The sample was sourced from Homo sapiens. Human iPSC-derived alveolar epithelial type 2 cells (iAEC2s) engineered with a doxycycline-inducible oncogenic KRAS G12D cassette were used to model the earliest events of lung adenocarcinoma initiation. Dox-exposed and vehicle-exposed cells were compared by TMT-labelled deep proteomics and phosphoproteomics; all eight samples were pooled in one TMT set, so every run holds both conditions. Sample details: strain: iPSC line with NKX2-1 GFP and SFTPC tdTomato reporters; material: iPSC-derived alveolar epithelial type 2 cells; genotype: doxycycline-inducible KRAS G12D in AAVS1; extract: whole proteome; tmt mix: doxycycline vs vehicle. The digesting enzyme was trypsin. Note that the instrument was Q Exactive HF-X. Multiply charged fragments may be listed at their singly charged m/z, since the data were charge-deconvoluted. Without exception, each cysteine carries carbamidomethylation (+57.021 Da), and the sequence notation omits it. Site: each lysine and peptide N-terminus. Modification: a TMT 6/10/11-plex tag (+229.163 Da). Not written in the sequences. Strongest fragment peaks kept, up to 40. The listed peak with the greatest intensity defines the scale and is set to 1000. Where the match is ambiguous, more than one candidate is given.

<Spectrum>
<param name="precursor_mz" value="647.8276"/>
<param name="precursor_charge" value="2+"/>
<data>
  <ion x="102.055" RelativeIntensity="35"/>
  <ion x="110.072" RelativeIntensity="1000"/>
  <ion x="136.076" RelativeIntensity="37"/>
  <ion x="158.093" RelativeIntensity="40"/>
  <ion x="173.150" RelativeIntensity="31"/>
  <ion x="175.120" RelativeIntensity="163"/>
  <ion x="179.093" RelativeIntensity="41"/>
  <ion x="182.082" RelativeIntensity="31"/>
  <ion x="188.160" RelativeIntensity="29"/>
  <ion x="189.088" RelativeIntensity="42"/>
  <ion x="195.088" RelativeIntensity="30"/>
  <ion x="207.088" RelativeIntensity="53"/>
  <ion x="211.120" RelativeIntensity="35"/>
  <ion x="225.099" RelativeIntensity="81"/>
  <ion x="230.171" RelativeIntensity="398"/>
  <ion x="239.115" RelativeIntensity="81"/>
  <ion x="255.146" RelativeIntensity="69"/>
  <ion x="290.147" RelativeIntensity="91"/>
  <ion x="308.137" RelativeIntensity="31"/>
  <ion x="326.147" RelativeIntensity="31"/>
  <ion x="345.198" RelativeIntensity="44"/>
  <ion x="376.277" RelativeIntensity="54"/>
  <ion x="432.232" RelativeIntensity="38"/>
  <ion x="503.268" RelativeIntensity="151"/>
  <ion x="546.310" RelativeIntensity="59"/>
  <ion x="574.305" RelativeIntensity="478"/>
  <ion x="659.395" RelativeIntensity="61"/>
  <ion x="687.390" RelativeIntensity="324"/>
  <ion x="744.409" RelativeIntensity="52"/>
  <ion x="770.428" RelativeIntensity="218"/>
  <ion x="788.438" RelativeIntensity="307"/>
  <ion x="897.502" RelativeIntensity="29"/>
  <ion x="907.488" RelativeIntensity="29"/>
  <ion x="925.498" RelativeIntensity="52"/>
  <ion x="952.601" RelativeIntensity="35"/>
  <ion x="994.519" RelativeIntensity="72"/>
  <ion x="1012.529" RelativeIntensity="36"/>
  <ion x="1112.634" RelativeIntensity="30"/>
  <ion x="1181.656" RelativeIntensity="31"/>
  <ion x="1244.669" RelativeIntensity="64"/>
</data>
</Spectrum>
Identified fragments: 110.072 -> imm H, 136.076 -> imm Y, 182.082 -> y1, 189.088 -> ST internal, 207.088 -> HS-H2O internal, 211.120 -> TH-CO internal, 225.099 -> HS internal, 230.171 -> intact tag, 239.115 -> TH internal, 308.137 -> THS-H2O internal, 326.147 -> THS internal, 345.198 -> b1, 432.232 -> b2, 503.268 -> b3, 546.310 -> a4, 574.305 -> b4, 659.395 -> a5, 687.390 -> b5, 770.428 -> b6-H2O, 788.438 -> b6, 897.502 -> a7, 907.488 -> b7-H2O, 925.498 -> b7, 994.519 -> b8-H2O, 1012.529 -> b8
Candidates, best first:
1) DSAAITHSTY (99%)
Mods: only the fixed ones
Elemental formula: C53[13C]4H88N13[15N]O20
Error: +0.2 ppm
Protein: Nucleolar protein 4-like (NOL4L, Q96MY1)
Location: 309-318
Species: Homo sapiens
Measured neutral mass: 1293.641 Da
Termini: one end was not made by the enzyme